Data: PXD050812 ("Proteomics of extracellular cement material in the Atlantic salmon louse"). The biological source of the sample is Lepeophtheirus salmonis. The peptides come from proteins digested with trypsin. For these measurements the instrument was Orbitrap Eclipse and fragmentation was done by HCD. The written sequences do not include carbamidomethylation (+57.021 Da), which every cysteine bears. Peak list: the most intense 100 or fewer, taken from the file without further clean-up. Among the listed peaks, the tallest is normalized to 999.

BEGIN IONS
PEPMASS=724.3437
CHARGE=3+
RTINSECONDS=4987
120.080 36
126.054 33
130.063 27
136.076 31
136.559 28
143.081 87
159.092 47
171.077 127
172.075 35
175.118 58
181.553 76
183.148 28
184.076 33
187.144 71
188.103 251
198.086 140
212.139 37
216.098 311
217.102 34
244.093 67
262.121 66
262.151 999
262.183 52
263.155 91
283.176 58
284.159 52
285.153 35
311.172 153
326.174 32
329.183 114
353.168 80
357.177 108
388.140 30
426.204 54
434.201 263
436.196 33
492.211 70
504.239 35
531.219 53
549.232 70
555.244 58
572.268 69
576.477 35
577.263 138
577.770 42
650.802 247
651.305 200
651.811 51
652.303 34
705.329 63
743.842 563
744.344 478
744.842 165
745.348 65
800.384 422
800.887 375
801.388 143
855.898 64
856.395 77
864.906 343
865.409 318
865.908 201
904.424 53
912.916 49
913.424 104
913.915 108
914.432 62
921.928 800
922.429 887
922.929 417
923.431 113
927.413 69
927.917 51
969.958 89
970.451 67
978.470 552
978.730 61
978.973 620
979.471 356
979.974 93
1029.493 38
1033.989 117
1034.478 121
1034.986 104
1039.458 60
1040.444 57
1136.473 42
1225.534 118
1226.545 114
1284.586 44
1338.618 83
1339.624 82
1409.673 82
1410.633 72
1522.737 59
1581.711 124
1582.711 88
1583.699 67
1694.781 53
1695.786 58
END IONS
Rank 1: NTLNELWFGIYDRDGDSR, almost certain, 99%
PTMs: none
Molecular formula: C95H139N27O32
Calculated monoisotopic mass: 2170.0079 Da
Error: +0.6 ppm
Explained intensity: 79%
Bond coverage: 13 of 17
Measured neutral mass: 2170.009 Da
Order not fixed by the main ion series: N1-T2, G9-I10, Y11-D12, G15-D16
Peak identities:
120.080 → Imm-F
136.076 → Imm-Y
159.092 → Imm-W
175.118 → y1
188.103 → a2
198.086 → b2-H2O
216.098 → b2
217.102 → b2 M+1
244.093 → int(NE)
262.151 → y2
263.155 → y2 M+1
311.172 → b3-H2O
329.183 → b3
353.168 → y6^2
357.177 → int(LNE)
426.204 → b4-NH3
434.201 → y4
492.211 → y8^2
531.219 → y5-H2O
549.232 → y5
555.244 → b5-NH3
572.268 → b5
577.263 → y10^2
650.802 → y11^2
651.305 → y11^2 M+1
651.811 → y11^2 M+2
705.329 → y6
743.842 → y12^2
744.344 → y12^2 M+1
744.842 → y12^2 M+2
745.348 → y12^2 M+3
800.384 → y13^2
800.887 → y13^2 M+1
801.388 → y13^2 M+2
855.898 → y14-H2O^2
856.395 → y14-NH3^2
864.906 → y14^2
865.409 → y14^2 M+1
865.908 → y14^2 M+2
912.916 → y15-H2O^2
913.424 → y15-NH3^2
921.928 → y15^2
922.429 → y15^2 M+1
922.929 → y15^2 M+2
923.431 → y15^2 M+3
969.958 → y16-NH3^2
970.451 → y16-NH3^2 M+1
978.470 → y16^2
978.973 → y16^2 M+1
979.471 → y16^2 M+2
979.974 → y16^2 M+3